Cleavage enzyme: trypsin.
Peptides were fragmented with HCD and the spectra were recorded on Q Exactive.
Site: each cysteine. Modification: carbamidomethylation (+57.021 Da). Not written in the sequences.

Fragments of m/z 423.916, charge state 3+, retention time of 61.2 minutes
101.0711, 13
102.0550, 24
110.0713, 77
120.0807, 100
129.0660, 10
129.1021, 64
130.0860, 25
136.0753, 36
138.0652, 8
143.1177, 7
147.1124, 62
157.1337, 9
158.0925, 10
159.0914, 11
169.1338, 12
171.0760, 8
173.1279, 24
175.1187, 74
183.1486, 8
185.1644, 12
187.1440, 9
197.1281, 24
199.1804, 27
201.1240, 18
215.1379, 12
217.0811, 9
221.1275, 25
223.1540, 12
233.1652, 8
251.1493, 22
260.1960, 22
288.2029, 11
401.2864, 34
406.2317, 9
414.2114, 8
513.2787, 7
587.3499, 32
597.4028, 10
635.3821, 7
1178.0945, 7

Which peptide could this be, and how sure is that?
- HLYVAVGELLR, probability 99%

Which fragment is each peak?
immonium H = 110.0713; y1 = 175.1187; immonium Y = 136.0753; y3 = 401.2864; y5 = 587.3499; immonium E = 102.0550; b2 = 251.1493; a2 = 223.1540; y2 = 288.2029; y1-NH3 = 158.0925; b3 = 414.2114; b4 = 513.2787